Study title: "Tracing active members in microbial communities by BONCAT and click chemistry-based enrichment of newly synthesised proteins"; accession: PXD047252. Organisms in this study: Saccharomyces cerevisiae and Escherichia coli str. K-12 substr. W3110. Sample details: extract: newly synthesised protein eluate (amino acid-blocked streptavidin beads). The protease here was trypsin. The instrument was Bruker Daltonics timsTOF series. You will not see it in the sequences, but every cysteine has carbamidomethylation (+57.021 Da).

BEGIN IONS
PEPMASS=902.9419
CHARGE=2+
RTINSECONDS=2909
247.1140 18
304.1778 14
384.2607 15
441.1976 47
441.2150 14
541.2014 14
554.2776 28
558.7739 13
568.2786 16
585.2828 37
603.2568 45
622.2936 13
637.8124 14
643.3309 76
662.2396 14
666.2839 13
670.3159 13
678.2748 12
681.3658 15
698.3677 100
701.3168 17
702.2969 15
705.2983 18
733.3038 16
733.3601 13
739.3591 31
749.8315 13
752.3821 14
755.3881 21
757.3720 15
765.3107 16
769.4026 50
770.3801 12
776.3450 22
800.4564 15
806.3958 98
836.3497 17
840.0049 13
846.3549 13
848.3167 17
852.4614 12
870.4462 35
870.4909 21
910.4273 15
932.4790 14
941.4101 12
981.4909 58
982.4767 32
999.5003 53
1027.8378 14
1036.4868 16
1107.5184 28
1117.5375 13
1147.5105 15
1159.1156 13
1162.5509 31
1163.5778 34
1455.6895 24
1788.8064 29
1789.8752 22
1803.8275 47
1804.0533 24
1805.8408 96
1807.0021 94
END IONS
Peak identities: 441.1976 -> internal-PDVE, 554.2776 -> internal-PDVEL, 585.2828 -> b5, 643.3309 -> y6, 698.3677 -> b6, 752.3821 -> b7-NH3, 769.4026 -> b7, 806.3958 -> y7, 852.4614 -> b8-H2O, 870.4462 -> b8, 981.4909 -> b9-H2O, 982.4767 -> b9-NH3, 999.5003 -> b9, 1036.4868 -> y9, 1107.5184 -> y10, 1162.5509 -> b10, 1455.6895 -> b13-H2O
Proposed sequence: EIVNEIATEYPDVELA - highly likely
Monoisotopic mass: 1803.8778 Da
Explained intensity: 43%
Bond coverage: 6 of 15
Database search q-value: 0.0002
Protein match: 3-isopropylmalate dehydrogenase (leuB, P30125)
Residues: 207-222
Organism: Escherichia coli
Observed mass: 1803.869 Da
Peptide ends: one end was not made by the enzyme
Stretches of unproven order: E1-E5, P11-A16